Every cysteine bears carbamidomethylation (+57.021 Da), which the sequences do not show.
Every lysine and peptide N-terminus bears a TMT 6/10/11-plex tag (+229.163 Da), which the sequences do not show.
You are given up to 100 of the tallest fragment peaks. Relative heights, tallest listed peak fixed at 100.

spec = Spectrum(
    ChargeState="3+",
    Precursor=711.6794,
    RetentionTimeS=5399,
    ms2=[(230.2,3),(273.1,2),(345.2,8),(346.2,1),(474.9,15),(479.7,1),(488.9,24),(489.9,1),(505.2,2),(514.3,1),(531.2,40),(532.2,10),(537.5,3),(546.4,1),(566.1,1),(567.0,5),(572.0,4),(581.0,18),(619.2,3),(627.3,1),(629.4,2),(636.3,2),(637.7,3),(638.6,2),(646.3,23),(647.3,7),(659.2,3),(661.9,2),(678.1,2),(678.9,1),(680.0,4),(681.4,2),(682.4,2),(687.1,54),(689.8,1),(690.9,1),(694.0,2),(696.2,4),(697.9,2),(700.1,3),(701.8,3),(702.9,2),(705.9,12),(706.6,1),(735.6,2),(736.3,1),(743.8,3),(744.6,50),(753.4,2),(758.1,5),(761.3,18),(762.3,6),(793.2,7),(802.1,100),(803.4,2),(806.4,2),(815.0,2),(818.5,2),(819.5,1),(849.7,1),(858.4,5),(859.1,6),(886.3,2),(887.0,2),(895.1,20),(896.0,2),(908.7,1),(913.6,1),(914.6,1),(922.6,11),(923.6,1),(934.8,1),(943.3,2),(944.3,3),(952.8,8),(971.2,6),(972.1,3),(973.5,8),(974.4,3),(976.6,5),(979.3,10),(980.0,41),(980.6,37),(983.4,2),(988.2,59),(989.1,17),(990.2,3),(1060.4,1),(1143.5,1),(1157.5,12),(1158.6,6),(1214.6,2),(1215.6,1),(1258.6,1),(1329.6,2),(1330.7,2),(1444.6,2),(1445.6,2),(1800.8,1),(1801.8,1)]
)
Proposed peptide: DCNKPSPDDDIQDR, almost certain
Modifications: only the fixed ones
Error: -2.2 ppm
Bond coverage: 11 of 13
Source protein: Ceruloplasmin (Cp, P13635)
Residues: 355-368
Species: Rattus norvegicus
Fragment matches: 802.1: b10(2+) | 687.1: b8(2+) | 744.6: b9(2+) | 980.0: b13(2+) | 531.2: y4 | 488.9: b4(2+) | 646.3: y5 | 895.1: y13(2+) | 761.3: y6 | 581.0: b6(2+) | 1157.5: y10 | 705.9: prec-H2O(3+) | 922.6: b12(2+) | 532.2: y4 13C | 973.5: y8 | 345.2: b1 | 647.3: y5 13C | 762.3: y6 13C | 1158.6: y10 13C | 758.1: y11(2+) | 976.6: b4 | 619.2: b3 | 537.5: b5(2+) | 974.4: y8 13C | 815.0: y12(2+) | 1060.4: y9

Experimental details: Sampled organism(s): Rattus norvegicus. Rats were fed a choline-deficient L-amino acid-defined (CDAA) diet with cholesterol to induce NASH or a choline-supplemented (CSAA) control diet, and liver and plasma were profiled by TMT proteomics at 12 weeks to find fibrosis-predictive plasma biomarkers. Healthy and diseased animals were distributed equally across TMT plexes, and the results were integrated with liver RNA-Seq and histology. Recorded for this sample: strain: Han Wistar (RjHan:WI); time: 12 weeks on diet; diet: CDAA and CSAA animals mixed in one TMT plex. Digestion of the proteins employed trypsin. MS instrument: Orbitrap Fusion Lumos | fragmentation: CID. Low-resolution MS/MS; allow 0.5 m/z on fragment masses.